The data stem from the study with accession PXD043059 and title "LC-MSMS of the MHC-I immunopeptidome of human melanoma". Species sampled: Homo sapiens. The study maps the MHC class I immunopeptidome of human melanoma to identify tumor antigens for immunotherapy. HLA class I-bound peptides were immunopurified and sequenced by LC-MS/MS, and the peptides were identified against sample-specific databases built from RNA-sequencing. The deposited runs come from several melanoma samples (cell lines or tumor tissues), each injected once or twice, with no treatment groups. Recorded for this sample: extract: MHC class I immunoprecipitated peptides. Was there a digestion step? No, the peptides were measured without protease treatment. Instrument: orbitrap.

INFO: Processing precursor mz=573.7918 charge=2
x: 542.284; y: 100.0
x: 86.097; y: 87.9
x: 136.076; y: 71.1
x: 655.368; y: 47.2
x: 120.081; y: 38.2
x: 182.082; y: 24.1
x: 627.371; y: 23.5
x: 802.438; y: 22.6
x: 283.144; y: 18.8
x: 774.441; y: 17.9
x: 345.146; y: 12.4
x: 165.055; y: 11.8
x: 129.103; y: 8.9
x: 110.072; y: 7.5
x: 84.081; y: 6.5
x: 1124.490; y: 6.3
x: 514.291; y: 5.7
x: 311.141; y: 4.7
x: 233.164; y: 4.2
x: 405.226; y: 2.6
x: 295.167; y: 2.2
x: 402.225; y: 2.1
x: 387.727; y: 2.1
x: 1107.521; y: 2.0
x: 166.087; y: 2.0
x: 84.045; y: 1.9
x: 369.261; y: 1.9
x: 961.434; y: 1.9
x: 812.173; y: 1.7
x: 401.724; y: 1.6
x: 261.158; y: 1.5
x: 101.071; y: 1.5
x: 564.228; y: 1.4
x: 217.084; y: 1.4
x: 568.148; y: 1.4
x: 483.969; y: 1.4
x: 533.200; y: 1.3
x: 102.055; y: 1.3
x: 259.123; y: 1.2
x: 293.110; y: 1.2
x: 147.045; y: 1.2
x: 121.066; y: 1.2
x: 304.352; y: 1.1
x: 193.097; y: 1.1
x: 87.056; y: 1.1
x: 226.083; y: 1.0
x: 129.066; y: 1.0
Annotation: 86.097 -> imm(L/I), 110.072 -> imm(H), 120.081 -> imm(F), 136.076 -> imm(Y), 182.082 -> y1, 233.164 -> internal IF-CO, 261.158 -> internal IF, 283.144 -> internal FY-CO, 311.141 -> internal FY, 345.146 -> y2, 401.724 -> b6^2, 405.226 -> b3, 514.291 -> a4, 542.284 -> b4, 627.371 -> a5, 655.368 -> b5, 774.441 -> a6, 802.438 -> b6
Peptide: RTFHIFYY
Posterior probability: 0.98
Close rivals: none
Modifications: none; Formula: C58H75N13O12; Calculated mass: 1145.5658 Da; Explained intensity: 87%; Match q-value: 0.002; Order taken from the database: R1-F3